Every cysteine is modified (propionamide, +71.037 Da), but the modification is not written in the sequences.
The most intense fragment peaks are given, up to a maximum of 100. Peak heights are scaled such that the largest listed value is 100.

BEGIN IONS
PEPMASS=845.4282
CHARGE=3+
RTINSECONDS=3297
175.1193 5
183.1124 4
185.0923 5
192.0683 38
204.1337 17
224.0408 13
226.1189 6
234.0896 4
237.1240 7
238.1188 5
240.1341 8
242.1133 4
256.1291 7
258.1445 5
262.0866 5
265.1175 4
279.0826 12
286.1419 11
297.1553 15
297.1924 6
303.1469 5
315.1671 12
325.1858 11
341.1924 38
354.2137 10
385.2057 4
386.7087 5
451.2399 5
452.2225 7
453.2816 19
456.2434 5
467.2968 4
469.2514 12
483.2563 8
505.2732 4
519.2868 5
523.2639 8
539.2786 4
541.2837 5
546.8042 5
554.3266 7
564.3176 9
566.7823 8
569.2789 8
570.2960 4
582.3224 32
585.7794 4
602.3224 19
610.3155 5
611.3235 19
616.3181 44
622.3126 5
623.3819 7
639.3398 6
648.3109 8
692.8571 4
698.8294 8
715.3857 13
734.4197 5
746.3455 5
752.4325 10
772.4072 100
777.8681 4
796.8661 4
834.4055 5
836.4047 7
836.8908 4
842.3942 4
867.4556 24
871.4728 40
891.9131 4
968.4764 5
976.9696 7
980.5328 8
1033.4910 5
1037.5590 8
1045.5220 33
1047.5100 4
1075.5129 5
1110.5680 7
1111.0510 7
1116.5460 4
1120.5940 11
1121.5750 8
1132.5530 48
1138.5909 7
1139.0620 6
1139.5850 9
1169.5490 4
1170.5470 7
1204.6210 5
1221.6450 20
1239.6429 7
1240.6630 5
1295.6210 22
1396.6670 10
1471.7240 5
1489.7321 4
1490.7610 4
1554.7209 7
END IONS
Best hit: [Acetyl]-SKGPAVGIDLGTTYSCVGVFQHGK
Probability correct: 99%
Other candidates: none close
Modified residues: acetylation on the N-terminus | Elemental formula: C112H176N30O35S | Monoisotopic mass: 2533.2635 Da | Error: -0.3 ppm | Share of listed intensity explained: 74% | Backbone bonds with an ion: 20 of 23 | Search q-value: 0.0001 | Protein match: Heat shock cognate 71 kDa protein (Hspa8, P63017) | Species: Mus musculus
Peak identities:
204.13	y2
226.12	internal GPA
234.09	internal SC-CO
237.12	internal TY-CO
240.13	b2-H2O
258.14	b2
262.09	internal SC
265.12	internal TY
297.16	b3-H2O
315.17	b3
325.19	internal GPAV
341.19	y3
354.21	internal KGPA
385.21	internal VGID
386.71	y7 2+
451.24	y4-H2O
452.22	y4-NH3
469.25	y4
483.26	b5
519.29	b11 2+
523.26	y9 2+
554.33	a6
564.32	b6-H2O
566.78	y10 2+
582.32	b6
611.32	b13-H2O 2+
616.32	y5
622.31	b7-NH3
639.34	b7
648.31	y11 2+
692.86	b14-H2O 2+
698.83	y12 2+
715.39	y6
734.42	b8-H2O
752.43	b8
772.41	y7
777.87	y14 2+
834.41	y15 2+
867.46	b9
871.47	y8
891.91	y16 2+
968.48	y18-NH3 2+
976.97	y18 2+
980.53	b10
1037.56	b11
1045.52	y9
1110.57	y21 2+
1120.59	b12-H2O
1121.58	b12-NH3
1132.55	y10
1138.59	b12
1139.06	y22 2+
1139.59	b12 isotope
1221.65	b13-H2O
1239.64	b13
1295.62	y11
1396.67	y12
1471.72	b15-H2O
1489.73	b15
1554.72	y14

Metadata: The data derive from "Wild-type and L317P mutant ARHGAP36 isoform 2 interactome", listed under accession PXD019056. The analysed material came from Mus musculus. The sample: strain: NIH-3T3; material: fibroblast cells; treatment: retroviral transduction of ARHGAP36-LAP; time: 24 hours after transduction; medium: DMEM with 10% calf serum; extract: LAP tandem affinity purification (anti-GFP and S-protein beads), on-bead digest. Proteolytic enzyme: trypsin.